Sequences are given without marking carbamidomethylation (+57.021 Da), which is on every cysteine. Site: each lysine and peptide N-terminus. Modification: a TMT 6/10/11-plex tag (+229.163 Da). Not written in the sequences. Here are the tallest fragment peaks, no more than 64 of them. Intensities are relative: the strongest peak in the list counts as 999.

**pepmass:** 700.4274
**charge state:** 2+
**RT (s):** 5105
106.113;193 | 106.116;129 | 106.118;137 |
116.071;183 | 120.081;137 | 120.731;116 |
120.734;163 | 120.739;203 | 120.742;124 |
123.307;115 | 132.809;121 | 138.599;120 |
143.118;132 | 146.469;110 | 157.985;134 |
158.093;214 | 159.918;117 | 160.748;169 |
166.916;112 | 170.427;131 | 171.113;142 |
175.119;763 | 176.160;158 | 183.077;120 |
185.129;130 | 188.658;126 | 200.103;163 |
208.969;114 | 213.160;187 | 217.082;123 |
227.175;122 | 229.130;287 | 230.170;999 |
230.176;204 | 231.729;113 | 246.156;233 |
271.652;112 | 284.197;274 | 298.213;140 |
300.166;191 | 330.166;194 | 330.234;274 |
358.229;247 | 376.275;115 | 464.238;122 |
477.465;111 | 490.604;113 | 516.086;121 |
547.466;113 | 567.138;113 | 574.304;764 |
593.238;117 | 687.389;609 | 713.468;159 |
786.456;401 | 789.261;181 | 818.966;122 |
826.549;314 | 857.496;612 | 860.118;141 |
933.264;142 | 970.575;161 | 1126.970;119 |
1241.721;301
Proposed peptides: {"QTDLVALLAAR": "99%"}
Mass error: +0.4 ppm; Explained intensity: 52%; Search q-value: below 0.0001; Precursor neutral mass: 1398.840 Da; Order not fixed by the main ion series: T2-D3, L8-A9
Assignments: [(230.170, "intact tag"), (574.304, "b3"), (175.119, "y1"), (857.496, "b6"), (687.389, "b4"), (786.456, "b5"), (826.549, "y8"), (229.130, "y2-NH3"), (284.197, "int LVA"), (330.234, "a1"), (358.229, "b1"), (246.156, "y2"), (158.093, "y1-NH3"), (330.166, "int TDL"), (300.166, "y3-NH3"), (970.575, "b7"), (713.468, "y7"), (298.213, "int ALL")]

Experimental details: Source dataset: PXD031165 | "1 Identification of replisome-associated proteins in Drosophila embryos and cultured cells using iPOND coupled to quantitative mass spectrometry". This one is from Drosophila melanogaster. Conditions of this sample: material: whole embryos; time: 3-5 h after egg laying (post-MZT); extract: iPOND streptavidin pull-down of EdU-labelled nascent chromatin; multiplexed conditions: EdU pulse and thymidine chase replicates. Digested with trypsin. Ions fragmented via HCD.